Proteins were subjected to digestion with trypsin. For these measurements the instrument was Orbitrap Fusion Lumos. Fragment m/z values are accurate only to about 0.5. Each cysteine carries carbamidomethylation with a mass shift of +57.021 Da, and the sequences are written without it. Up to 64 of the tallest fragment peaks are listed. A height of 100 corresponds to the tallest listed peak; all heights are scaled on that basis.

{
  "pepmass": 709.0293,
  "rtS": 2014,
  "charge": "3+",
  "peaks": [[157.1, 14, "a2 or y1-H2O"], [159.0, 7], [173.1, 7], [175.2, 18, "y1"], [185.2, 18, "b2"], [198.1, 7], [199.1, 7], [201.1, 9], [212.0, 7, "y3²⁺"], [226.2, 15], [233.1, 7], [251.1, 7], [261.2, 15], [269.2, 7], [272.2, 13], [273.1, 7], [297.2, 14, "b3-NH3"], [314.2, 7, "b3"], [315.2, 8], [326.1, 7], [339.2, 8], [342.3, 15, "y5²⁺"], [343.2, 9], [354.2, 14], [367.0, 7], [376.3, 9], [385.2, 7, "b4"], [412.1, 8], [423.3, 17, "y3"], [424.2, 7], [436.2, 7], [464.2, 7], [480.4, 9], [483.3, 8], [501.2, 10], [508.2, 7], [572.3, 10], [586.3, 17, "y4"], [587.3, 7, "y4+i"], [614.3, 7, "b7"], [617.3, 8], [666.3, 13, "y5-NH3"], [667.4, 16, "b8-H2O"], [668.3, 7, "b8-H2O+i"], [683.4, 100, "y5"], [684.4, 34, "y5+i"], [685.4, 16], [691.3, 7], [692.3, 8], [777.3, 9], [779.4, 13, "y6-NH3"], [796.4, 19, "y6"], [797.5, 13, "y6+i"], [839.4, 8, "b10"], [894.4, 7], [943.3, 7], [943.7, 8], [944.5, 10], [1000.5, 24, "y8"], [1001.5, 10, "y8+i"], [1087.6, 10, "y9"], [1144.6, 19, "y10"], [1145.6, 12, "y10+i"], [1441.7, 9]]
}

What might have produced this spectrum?
  IAEAATGAPGAAGSGFIPYFTR 99%

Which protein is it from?
Ocp3 (OCP3, B0F9V8), residues 244 to 265.